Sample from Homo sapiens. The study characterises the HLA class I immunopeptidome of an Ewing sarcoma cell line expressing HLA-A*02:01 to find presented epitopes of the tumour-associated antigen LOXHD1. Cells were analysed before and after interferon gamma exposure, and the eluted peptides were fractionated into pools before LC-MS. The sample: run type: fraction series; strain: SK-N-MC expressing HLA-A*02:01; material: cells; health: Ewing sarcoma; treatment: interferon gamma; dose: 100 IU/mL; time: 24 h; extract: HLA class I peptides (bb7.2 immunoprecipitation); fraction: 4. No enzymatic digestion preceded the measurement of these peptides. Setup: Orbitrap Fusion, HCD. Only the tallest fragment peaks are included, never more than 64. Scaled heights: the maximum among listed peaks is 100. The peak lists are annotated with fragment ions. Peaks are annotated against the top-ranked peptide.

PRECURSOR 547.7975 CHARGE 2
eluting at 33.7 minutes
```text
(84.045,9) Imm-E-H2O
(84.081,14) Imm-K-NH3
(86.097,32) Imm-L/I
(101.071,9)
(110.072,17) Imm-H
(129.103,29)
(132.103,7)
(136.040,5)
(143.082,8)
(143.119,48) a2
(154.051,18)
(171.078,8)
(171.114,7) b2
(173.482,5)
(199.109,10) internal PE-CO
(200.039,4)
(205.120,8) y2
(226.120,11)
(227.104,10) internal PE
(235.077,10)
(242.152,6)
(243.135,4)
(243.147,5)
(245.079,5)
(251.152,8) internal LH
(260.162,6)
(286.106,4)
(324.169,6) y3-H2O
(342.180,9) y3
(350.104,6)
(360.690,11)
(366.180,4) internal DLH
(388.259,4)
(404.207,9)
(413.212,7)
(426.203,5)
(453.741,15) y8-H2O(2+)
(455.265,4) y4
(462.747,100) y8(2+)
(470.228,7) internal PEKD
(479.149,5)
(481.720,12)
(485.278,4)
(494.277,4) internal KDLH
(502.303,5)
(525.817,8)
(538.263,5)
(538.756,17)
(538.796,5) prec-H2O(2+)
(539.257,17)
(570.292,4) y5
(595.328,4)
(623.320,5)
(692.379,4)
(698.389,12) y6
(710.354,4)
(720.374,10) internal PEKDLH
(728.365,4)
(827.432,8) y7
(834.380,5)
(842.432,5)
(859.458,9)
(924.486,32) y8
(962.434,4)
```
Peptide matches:
* GIPEKDLHSV, 99%
Modifications: none; Mass error: +3.4 ppm; Explained intensity: 56%; Bond coverage: 7 of 9; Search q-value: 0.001; From protein: Polyamine-modulated factor 1 (PMF1, Q6P1K2); Protein positions: 127-136
Probable second peptide in the scan: SM[Oxidation]DEINKQL, charge 2, m/z 547.26; its peaks: 132.10 y1 | 235.08 b2 | 260.16 y2 | 350.10 b3 | 388.26 y3 | 479.15 b4 | 502.30 y4 | 859.46 y7 | 962.43 b8